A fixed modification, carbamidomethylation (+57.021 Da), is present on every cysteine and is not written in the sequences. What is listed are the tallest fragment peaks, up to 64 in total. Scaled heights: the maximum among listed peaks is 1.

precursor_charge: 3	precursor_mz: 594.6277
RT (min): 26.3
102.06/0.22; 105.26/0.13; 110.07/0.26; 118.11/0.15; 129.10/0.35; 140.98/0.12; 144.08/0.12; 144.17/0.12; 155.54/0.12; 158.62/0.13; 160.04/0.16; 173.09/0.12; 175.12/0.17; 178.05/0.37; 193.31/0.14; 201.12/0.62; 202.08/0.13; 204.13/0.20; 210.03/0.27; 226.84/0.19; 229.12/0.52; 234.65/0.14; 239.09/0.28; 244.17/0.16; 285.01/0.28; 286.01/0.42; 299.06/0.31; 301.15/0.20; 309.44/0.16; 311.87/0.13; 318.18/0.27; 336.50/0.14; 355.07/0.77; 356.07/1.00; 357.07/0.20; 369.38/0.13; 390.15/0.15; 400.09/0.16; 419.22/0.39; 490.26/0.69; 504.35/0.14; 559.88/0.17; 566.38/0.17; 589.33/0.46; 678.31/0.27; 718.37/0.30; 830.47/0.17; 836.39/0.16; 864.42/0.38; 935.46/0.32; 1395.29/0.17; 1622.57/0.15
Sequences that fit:
  VEVVHDGQAEEVATNGK (99%)
Formula: C74H120N22O29
Matched intensity: 41%
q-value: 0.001
Residues whose order the peaks leave open: V1-E2, H5-Q8, G16-K17
Fragment assignments: 490.26 (y5), 201.12 (a2), 229.12 (b2), 589.33 (y6), 419.22 (y4), 864.42 (b8), 129.10 (y1-H2O), 935.46 (b9), 718.37 (y7), 678.31 (y13^2), 318.18 (y3), 110.07 (imm H), 102.06 (imm E), 204.13 (y2), 301.15 (y3-NH3)

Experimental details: The biological source of the sample is Sus scrofa domesticus. Synaptosomes were solubilised in digitonin or LMNG, with optional anti-GluA2 pre-depletion, then GluA4 complexes were purified by nanobody. Eluates were reduced, alkylated and trypsin-digested, then desalted on stage tips. Nano-LC C18 Q Exactive Plus DDA top15; MaxQuant LFQ/iBAQ. Sample details: material: cerebellar synaptosome AMPA receptor complexes; treatment: GluA4 nanobody (Nb74) pull-down. The protein sample was treated with trypsin for digestion. How were the spectra acquired? On Q Exactive Plus, using HCD.